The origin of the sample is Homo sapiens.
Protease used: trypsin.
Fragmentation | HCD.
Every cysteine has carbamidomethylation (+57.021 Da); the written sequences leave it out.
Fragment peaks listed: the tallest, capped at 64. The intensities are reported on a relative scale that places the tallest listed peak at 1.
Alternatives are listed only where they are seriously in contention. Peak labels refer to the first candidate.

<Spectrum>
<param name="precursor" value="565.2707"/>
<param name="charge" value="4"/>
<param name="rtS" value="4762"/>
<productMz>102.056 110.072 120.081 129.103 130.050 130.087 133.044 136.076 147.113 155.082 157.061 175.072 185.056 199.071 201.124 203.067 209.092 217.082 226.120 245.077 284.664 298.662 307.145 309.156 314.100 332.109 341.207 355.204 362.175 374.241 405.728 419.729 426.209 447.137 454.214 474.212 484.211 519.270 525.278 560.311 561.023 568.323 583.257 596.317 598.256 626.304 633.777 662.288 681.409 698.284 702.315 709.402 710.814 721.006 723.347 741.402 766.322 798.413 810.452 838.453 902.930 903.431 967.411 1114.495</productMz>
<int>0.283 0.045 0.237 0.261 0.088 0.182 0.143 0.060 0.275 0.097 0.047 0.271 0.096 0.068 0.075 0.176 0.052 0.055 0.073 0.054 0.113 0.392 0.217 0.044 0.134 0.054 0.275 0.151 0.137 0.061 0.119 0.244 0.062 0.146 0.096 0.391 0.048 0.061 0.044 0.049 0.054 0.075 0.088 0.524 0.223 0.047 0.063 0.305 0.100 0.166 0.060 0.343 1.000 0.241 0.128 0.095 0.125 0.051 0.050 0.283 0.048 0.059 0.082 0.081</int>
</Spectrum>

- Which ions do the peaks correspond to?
  147.113 y1 | 307.145 y2 | 454.214 y3 | 583.257 y4 | 698.284 y5 | 598.256 y9^2 | 633.777 y10^2 | 662.288 y11^2 | 710.814 y12^2 | 474.212 y12^3 | 721.006 y19^3 | 155.082 b2 | 426.209 b4 | 525.278 b5 | 596.317 b6 | 298.662 b6^2 | 709.402 b7 | 355.204 b7^2 | 419.729 b8^2 | 902.930 b17^2 | 129.103 y1-H2O | 130.087 y1-NH3 | 568.323 a6 | 681.409 a7 | 217.082 EN[Deamidated]-CO internal | 226.120 PGA internal | 245.077 EN[Deamidated] internal | 102.056 immonium E | 120.081 immonium F | 133.044 immonium C(cam) | 903.431 b17^2 M+1

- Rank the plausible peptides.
  1. PGDRVAIEPGAPREN[Deamidated]DEFCK	near certain, 99%